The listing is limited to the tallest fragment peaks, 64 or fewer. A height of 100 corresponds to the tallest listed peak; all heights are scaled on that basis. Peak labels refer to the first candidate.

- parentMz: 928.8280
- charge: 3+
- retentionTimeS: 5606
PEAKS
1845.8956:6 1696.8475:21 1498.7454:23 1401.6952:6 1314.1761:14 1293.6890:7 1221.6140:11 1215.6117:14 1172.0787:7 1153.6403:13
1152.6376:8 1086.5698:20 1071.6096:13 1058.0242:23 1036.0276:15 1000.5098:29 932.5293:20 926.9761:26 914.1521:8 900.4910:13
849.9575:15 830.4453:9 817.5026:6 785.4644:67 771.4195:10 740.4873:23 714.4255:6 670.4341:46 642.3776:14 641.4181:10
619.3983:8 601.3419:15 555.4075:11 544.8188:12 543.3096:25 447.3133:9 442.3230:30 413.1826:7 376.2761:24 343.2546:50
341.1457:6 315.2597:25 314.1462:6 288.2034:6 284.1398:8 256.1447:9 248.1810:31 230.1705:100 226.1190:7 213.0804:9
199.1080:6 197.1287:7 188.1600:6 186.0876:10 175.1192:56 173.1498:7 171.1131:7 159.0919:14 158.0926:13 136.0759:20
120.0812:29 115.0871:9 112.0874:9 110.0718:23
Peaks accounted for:
175.12,y1
288.20,y2
601.34,y5
714.43,y6
785.46,y7
900.49,y8
1086.57,y9
1215.61,y10
1401.70,y11
1498.75,y12
1696.85,y14
926.98,y15(2+)
1058.02,y17(2+)
1172.08,y19(2+)
1221.61,y20(2+)
343.25,b1
442.32,b2
555.41,b3
670.43,b4
817.50,b5
932.53,b6
544.82,b7(2+)
849.96,b12(2+)
1000.51,b14(2+)
1036.03,b15(2+)
158.09,y1-NH3
1071.61,b7-NH3
315.26,a1
171.11,internal IG
186.09,internal GQ
199.11,internal PT
256.14,internal PW-CO
284.14,internal PW
314.15,internal GQQ
413.18,internal PWE
112.09,imm(R-NH3)
120.08,imm(F)
159.09,imm(W)
230.17,intact tag
Peptide call: [TMT6plex]-LVLDFDRPTPWEWDAIGQQLR
Estimated confidence: confident, 99%
Modified residues: a TMT 6/10/11-plex tag on the N-terminus
Monoisotopic mass: 2783.4598 Da
Intensity explained: 72%
Measured neutral mass: 2783.462 Da
Residues the ladder does not order: P8-T9, G17-Q19
Likely co-fragmented peptide: [TMT6plex]-AAGNVEANDVDEDFLLALEHGM[Oxidation]PPTGGLGIGIDR (4+, m/z 927.97): b4 543.31, b5 642.38, b6 771.42, y12 1152.64

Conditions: Source species: Synechococcus elongatus PCC 7942 = FACHB-805. Recorded for this sample: strain: PCC 7942; method: TMT labelling, nanoLC-MS/MS Q Exactive HF-X, HCD DDA; mixed conditions: uninduced, 2 h induced, 4 h induced degron system (3 replicates each). Protease for the digest: trypsin.